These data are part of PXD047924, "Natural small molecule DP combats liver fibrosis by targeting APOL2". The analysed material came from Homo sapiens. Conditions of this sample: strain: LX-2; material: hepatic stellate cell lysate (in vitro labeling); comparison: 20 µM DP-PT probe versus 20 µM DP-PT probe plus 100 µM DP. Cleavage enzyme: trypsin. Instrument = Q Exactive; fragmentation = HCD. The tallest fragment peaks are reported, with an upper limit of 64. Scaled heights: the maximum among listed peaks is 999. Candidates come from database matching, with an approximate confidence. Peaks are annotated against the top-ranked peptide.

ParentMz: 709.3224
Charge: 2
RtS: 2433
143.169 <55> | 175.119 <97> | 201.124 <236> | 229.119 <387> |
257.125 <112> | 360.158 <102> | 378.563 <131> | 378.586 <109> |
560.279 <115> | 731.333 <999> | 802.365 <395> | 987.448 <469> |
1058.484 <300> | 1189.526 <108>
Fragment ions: 175.12 -> y1; 201.12 -> a2; 229.12 -> b2; 257.13 -> internal-AGQ; 360.16 -> b3; 731.33 -> y6; 802.37 -> y7; 987.45 -> y9; 1058.48 -> y10; 1189.53 -> y11
Putative peptide: VEMAGQAPSQEDR, secure
Chemical formula: C56H92N18O23S
Theoretical neutral mass: 1416.6303 Da
Precursor mass error: -0.1 ppm
Explained intensity: 89%
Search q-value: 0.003
Source protein: Talin-1 (TLN1, Q9Y490)
Taxon: Homo sapiens
Precursor neutral mass: 1416.630 Da
Termini: one end was not made by the enzyme